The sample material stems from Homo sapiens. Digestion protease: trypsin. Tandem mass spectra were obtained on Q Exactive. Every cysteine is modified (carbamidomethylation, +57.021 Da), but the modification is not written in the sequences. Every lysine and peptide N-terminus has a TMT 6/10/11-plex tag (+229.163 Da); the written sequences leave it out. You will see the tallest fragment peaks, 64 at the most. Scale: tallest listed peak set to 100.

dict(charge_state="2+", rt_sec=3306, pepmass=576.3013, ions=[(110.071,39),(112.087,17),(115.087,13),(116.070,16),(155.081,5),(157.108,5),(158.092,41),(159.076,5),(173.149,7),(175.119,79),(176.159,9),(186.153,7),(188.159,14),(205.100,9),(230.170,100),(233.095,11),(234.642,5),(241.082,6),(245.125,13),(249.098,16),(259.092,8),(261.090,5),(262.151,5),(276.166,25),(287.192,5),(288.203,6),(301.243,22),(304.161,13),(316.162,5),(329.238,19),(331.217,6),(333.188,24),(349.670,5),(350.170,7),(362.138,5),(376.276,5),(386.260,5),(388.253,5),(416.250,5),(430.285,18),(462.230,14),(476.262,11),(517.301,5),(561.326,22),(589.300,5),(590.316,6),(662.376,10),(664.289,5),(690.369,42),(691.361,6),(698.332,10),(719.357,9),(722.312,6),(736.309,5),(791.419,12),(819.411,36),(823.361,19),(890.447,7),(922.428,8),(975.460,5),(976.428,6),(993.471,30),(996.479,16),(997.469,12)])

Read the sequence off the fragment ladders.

From precursor m/z 576.3013 and charge 2+, the neutral mass comes to 1150.588 Da.

y ions: C-terminus first, starting mass water plus a proton (19.018):
y1 175.119: +156.101 = R
y2 262.151: +87.032 = S
y3 333.188: +71.037 = A
y4 462.230: +129.042 = E
y6 722.312: +260.082 = a gap that fits E + M (order open)
y7 823.361: +101.049 = T
Mass difference, last y ion to MH+: 328.23 = V with the terminal +229.16

From the N-terminus, the b series, with one proton (1.007) as its origin:
b1 329.238: +328.231 = V with the terminal +229.16
b2 430.285: +101.047 = T
b3 561.326: +131.041 = M
b4 690.369: +129.043 = E
b5 819.411: +129.042 = E
b6 890.447: +71.036 = A
Going from the last b ion to the whole peptide (MH+ minus water): 243.14 = a gap that fits R + S (order open)

The matching sequence is VTMEEASR, which has a calculated mass of 1150.586 Da.

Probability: 0.99
Identified fragments: R-NH3 immonium 112.087 | y1-H2O 157.108 | y1-NH3 158.092 | internal AS 159.076 | y1 175.119 | internal TM-CO 205.100 | intact tag 230.170 | internal TM 233.095 | internal EE-H2O 241.082 | y2-NH3 245.125 | internal EE 259.092 | internal ME 261.090 | y2 262.151 | a1 301.243 | y3-NH3 316.162 | b1 329.238 | y3 333.188 | internal TME 362.138 | b2 430.285 | y4 462.230 | b3 561.326 | a4 662.376 | b4 690.369 | y6 722.312 | a5 791.419 | b5 819.411 | y7 823.361 | b6 890.447